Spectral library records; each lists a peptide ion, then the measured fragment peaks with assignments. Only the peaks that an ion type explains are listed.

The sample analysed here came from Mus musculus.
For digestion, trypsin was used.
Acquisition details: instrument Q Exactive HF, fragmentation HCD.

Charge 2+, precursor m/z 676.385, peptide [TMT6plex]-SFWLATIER
[175.119,1.000] [y1]
[650.351,0.662] [b3]
[230.171,0.600] [whole tag]
[763.435,0.461] [b4]
[464.271,0.418] [b2]
[317.202,0.405] [b1]
[159.092,0.339] [immonium W]
[834.472,0.302] [b5]
[289.207,0.215] [a1]
[436.276,0.197] [a2]
[622.355,0.189] [a3]
[334.155,0.189] [int(FW)]
[917.510,0.165] [b6-18]
[158.093,0.162] [y1-17]
[120.081,0.151] [immonium F]
[702.415,0.150] [y6]
[888.495,0.139] [y7]
[935.520,0.132] [b6]
[287.135,0.132] [y2-17]
[268.166,0.131] [int(LAT-18)]
[589.330,0.124] [y5]
[187.144,0.115] [int(TI-28)]
[1035.562,0.098] [y8]
[215.139,0.097] [int(TI)]
[304.162,0.093] [y2]
[735.439,0.089] [a4]
[286.176,0.083] [int(LAT)]
[447.239,0.082] [int(FWL)]
[272.176,0.077] [int(WL-28)]
[243.134,0.076] [int(IE)]
[400.219,0.072] [y3-17]
[518.294,0.072] [y4]
[300.171,0.070] [int(WL)]
[417.245,0.065] [y3]
[306.160,0.064] [int(FW-28)]
[371.208,0.047] [int(WLA)]
[173.092,0.041] [int(AT)]
[501.267,0.039] [y4-17]
[806.476,0.036] [a5]
Conf.: almost certain

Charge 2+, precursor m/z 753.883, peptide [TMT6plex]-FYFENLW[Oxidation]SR
[230.170,1.000] [whole tag]
[175.119,0.388] [y1]
[120.081,0.365] [immonium F]
[377.238,0.319] [b1]
[540.302,0.314] [b2]
[930.456,0.295] [b5]
[816.413,0.286] [b4]
[136.076,0.214] [immonium Y]
[349.243,0.202] [a1]
[687.370,0.193] [b3]
[283.144,0.155] [int(YF-28)]
[158.092,0.144] [y1-17]
[311.139,0.143] [int(YF)]
[691.352,0.131] [y5]
[391.161,0.095] [int(FEN)]
[446.214,0.092] [y3-18]
[277.118,0.091] [int(FE)]
[512.307,0.085] [a2]
[902.461,0.082] [a5]
[447.199,0.081] [y3-17]
[245.124,0.078] [y2-17]
[262.151,0.077] [y2]
[788.419,0.076] [a4]
[244.093,0.068] [int(EN)]
[1130.526,0.065] [y8]
[659.376,0.063] [a3]
[464.224,0.060] [y3]
[440.181,0.057] [int(YFE)]
[226.082,0.057] [int(EN-18)]
[967.463,0.054] [y7]
[674.326,0.053] [y5-17]
[554.224,0.050] [int(YFEN)]
[316.165,0.049] [int(LW[Oxidation])]
Conf.: highly likely